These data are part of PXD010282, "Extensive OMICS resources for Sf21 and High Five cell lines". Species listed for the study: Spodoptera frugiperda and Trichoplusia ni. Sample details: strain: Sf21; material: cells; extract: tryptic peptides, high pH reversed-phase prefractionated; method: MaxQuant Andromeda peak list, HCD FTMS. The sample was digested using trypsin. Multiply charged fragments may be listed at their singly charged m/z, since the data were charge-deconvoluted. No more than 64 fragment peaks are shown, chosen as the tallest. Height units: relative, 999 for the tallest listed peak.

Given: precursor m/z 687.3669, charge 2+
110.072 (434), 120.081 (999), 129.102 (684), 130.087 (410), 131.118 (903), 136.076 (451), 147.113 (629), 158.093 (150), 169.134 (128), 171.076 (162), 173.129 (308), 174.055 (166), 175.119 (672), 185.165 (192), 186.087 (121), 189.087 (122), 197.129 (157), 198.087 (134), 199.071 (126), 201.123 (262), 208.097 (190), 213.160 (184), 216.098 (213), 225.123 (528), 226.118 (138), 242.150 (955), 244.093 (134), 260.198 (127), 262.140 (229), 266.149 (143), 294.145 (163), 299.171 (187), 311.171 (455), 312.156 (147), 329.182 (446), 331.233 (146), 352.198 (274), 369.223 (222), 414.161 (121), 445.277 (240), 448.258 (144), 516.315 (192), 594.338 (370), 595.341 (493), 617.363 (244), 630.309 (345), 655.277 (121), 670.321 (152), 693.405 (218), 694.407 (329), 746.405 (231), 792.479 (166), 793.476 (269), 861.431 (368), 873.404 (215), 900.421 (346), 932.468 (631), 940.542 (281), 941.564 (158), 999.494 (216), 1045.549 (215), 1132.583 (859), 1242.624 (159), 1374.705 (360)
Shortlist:
1. IQSLADETANALK (very high)
PTMs: none | Calculated monoisotopic mass: 1372.7198 Da | Precursor mass error: -0.4 ppm | Matched intensity: 40% | Cleavages seen: 11 of 12 | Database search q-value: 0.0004 | Precursor neutral mass: 1372.719 Da | Order not fixed by the main ion series: I1-Q2
Peaks accounted for:
110.072 434 ?
120.081 999 ?
129.102 684 y1-H2O
130.087 410 y1-NH3
131.118 903 ?
136.076 451 ?
147.113 629 y1
158.093 150 ?
169.134 128 ?
171.076 162 ?
173.129 308 ?
174.055 166 ?
175.119 672 ?
185.165 192 ?
186.087 121 ?
189.087 122 ?
197.129 157 ?
198.087 134 ?
199.071 126 ?
201.123 262 ?
208.097 190 ?
213.160 184 ?
216.098 213 ?
225.123 528 b2-NH3
226.118 138 ?
242.150 955 b2
244.093 134 ?
260.198 127 y2
262.140 229 ?
266.149 143 ?
294.145 163 ?
299.171 187 internal NAL
311.171 455 b3-H2O
312.156 147 b3-NH3
329.182 446 b3
331.233 146 y3
352.198 274 ?
369.223 222 ?
414.161 121 ?
445.277 240 y4
448.258 144 ?
516.315 192 y5
594.338 370 ?
595.341 493 ?
617.363 244 y6
630.309 345 ?
655.277 121 ?
670.321 152 ?
693.405 218 ?
694.407 329 ?
746.405 231 y7
792.479 166 ?
793.476 269 ?
861.431 368 y8
873.404 215 ?
900.421 346 ?
932.468 631 y9
940.542 281 ?
941.564 158 ?
999.494 216 ?
1045.549 215 y10
1132.583 859 y11
1242.624 159 y12-H2O
1374.705 360 ?